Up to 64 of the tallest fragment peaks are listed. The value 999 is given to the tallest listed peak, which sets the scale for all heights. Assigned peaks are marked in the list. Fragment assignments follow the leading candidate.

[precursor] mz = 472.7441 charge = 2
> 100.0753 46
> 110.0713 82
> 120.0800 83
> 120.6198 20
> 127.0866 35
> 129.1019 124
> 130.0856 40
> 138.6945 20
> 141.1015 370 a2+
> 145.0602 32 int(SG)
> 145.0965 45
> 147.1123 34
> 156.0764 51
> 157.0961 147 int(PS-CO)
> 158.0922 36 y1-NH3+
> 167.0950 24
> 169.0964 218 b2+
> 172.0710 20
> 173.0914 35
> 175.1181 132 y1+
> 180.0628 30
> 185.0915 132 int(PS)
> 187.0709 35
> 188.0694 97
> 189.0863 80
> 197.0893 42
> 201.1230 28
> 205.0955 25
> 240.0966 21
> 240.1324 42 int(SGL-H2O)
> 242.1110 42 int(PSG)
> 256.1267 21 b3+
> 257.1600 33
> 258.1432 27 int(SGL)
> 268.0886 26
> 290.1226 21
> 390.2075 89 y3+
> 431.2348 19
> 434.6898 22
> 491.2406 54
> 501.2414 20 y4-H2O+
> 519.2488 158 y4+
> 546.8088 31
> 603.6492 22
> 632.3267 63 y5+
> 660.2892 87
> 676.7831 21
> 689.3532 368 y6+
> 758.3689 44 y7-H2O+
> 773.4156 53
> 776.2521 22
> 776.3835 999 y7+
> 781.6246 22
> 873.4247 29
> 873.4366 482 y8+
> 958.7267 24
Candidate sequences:
#1 APSGLEQSR: 99%
Modified residues: none
Chemical formula: C38H65N13O15
Calculated mass: 943.4723 Da
Mass error: +1.4 ppm
Protein: Fatty acid synthase subunit beta (DASC09_062620, A0AAV5QXV4)
Residues: 398-406
Residues the ladder does not order: Q7-S8

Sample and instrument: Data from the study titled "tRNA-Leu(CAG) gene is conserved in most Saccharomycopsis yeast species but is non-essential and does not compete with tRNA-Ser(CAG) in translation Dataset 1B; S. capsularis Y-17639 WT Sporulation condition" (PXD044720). Sampled organism(s): Saccharomycopsis capsularis. Sample details: strain: Y-17639; genotype: wild type; material: cells; medium: YM agar; time: 24 days; condition: sporulation. Enzyme: trypsin. Instrument of acquisition: Q Exactive. Charge deconvolution was applied to those fragments whose charge was readable.